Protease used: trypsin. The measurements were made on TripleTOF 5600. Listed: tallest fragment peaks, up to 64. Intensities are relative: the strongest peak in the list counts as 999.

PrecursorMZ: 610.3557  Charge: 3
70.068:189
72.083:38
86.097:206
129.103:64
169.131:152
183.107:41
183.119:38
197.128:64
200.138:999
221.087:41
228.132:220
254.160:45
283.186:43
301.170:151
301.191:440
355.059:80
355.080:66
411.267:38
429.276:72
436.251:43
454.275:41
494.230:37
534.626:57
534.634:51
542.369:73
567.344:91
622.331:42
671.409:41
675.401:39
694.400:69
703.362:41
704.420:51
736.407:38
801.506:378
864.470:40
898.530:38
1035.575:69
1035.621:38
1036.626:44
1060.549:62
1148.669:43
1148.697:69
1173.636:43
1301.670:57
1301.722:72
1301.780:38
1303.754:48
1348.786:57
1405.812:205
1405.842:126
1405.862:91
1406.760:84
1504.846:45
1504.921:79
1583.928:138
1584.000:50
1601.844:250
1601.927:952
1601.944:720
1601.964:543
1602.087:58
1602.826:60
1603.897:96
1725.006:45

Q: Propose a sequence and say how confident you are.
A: NIPVGTVIHNIELKPGK
Confidence: confident
Competing matches: -

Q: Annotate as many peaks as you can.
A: immonium P (70.07); immonium V (72.08); immonium L/I (86.10); y1-H2O+ (129.10); internal PV-CO (169.13); internal PV (197.13); a2+ (200.14); b2+ (228.13); y3+ (301.19); y4-H2O+ (411.27); y4+ (429.28); internal HNIE (494.23); y5+ (542.37); internal PVGTVI (567.34); y6+ (671.41); y13-H2O++ (694.40); y8+ (898.53); y9+ (1035.58); y10+ (1148.67); y12+ (1348.79); y13+ (1405.81); y14+ (1504.92); y15-H2O+ (1583.93); y15+ (1601.94)